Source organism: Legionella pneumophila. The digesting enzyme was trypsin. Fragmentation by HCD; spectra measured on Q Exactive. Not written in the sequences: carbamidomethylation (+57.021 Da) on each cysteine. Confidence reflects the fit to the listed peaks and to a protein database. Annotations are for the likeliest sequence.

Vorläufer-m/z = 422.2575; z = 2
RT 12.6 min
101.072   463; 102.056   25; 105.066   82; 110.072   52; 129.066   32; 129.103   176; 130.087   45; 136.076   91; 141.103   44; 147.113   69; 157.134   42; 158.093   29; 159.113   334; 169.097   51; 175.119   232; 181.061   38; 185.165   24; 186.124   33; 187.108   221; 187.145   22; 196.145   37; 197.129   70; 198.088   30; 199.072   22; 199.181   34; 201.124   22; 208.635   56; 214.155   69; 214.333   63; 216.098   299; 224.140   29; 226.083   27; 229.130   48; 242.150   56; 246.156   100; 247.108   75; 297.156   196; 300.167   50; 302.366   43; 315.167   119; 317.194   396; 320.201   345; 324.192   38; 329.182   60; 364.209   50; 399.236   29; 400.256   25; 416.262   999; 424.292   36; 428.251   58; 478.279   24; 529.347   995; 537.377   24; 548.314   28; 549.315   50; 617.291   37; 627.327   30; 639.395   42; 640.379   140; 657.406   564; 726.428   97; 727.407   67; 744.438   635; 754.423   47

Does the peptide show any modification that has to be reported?
No, none to report.

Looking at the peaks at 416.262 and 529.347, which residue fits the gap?
Delta = 113.085; match: leucine or isoleucine (L/I) (residue mass 113.084).

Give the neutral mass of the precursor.
The neutral mass is 842.500 Da, from (m/z − 1.00728) × 2.

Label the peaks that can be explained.
175.119 (y1 +R), 246.156 (y2 +A), 317.194 (y3 +A), 416.262 (y4 +V), 208.635 (y4(2+)), 529.347 (y5 +I), 657.406 (y6 +Q), 744.438 (y7 +S), 187.108 (b2 +VS), 315.167 (b3 +Q), 428.251 (b4 +I), 158.093 (y1-NH3), 229.130 (y2-NH3), 300.167 (y3-NH3), 399.236 (y4-NH3), 640.379 (y6-NH3), 726.428 (y7-H2O), 727.407 (y7-NH3), 364.209 (y7-NH3(2+)), 169.097 (b2-H2O), 297.156 (b3-H2O), 159.113 (a2), 400.256 (a4), 198.088 (SQ-H2O internal), 214.155 (QI-CO internal), 216.098 (SQ internal), 242.150 (QI internal), 329.182 (SQI internal), 101.072 (Q immonium)

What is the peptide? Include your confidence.
VSQIVAAR
Confidence: almost certain

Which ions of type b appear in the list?
b2, b3 and b4.